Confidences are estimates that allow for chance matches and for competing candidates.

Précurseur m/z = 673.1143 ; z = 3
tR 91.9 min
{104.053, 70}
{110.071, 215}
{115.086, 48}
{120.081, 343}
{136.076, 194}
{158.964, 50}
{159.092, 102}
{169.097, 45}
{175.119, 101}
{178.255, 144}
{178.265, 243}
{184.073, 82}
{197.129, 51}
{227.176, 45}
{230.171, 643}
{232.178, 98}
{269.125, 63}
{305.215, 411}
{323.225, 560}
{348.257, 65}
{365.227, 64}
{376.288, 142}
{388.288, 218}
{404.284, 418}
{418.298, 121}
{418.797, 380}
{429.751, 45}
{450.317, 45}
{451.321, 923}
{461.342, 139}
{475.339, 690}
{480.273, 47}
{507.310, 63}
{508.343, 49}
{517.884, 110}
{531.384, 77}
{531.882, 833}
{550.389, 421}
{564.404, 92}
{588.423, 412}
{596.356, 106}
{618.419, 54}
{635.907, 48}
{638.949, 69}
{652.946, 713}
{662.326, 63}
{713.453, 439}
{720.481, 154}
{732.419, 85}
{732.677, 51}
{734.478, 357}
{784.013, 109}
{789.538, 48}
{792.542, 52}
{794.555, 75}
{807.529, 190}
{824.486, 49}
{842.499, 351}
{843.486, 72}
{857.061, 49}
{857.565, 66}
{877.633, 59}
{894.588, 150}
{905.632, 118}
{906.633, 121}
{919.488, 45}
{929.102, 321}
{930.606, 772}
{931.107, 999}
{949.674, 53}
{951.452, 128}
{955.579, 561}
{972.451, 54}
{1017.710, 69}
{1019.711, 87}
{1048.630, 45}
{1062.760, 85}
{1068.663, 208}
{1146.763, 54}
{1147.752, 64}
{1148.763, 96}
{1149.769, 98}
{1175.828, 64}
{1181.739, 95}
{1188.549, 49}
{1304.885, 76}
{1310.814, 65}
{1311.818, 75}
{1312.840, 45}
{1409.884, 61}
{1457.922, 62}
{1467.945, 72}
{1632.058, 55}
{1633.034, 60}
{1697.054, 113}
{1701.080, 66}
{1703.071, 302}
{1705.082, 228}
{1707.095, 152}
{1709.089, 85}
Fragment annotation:
451.321	y1 +K[TMTpro]
550.389	y2 +V
713.453	y3 +Y
842.499	y4 +E
955.579	y5 +L
1068.663	y6 +I
1181.739	y7 +L
807.529	y8^2 +K[TMTpro]
404.284	b1 +[TMTpro]-V
418.797	b2^2 +K[TMTpro]
949.674	b3 +L
475.339	b3^2
1062.760	b4 +I
531.882	b4^2
588.423	b5^2 +L
1304.885	b6 +E
652.946	b6^2
1467.945	b7 +Y
734.478	b7^2
784.013	b8^2 +V
824.486	y4-18
376.288	a1
227.176	int. LI
136.076	Y immonium
305.215	whole tag
Top hit: [TMTpro]-VK[TMTpro]LILEYVK[TMTpro] 0.99
Modifications: a TMTpro tag on the N-terminus, a TMTpro tag on K2 and a TMTpro tag on K9 | Formula: C78[13C]21H168N14[15N]6O22 | Calculated mass: 2016.3169 Da | Error: +2.1 ppm | Intensity explained: 46% | Bonds covered: 8 of 8 | Precursor neutral mass: 2016.321 Da | Order not shown by the fragments: none

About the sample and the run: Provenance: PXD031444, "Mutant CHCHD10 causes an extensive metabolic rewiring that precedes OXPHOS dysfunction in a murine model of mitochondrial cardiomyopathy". The specimen is from Mus musculus. Sample conditions: material: heart. Proteolysis was carried out with trypsin. Acquisition details: instrument Orbitrap Fusion Lumos, fragmentation HCD.